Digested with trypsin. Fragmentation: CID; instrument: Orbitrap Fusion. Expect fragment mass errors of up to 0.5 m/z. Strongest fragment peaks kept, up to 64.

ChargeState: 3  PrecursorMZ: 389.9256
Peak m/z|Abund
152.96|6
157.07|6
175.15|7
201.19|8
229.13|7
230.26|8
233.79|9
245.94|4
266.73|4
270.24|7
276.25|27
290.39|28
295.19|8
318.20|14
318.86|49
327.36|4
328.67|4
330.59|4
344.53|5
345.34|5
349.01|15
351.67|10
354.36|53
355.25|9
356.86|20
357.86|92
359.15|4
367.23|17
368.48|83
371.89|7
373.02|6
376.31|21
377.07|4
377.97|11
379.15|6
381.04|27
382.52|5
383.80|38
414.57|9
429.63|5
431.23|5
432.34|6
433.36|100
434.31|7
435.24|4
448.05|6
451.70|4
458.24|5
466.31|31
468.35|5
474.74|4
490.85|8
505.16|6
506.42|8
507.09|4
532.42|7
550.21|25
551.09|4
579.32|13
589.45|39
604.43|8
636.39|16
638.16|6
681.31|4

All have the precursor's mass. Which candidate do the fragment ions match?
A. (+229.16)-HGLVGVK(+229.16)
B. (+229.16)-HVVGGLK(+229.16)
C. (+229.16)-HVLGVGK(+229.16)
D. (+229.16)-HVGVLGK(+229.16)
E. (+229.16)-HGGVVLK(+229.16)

C ((+229.16)-HVLGVGK(+229.16)).

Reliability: almost certain
Peak annotations:
m/z 233.79: b2++
m/z 290.39: b3++
m/z 295.19: y4++
m/z 318.86: b4++
m/z 351.67: y5++
m/z 367.23: b1
m/z 368.48: b5++
m/z 376.31: y1
m/z 433.36: y2
m/z 434.31: y2 M+1
m/z 466.31: b2
m/z 532.42: y3
m/z 579.32: b3
m/z 589.45: y4
m/z 636.39: b4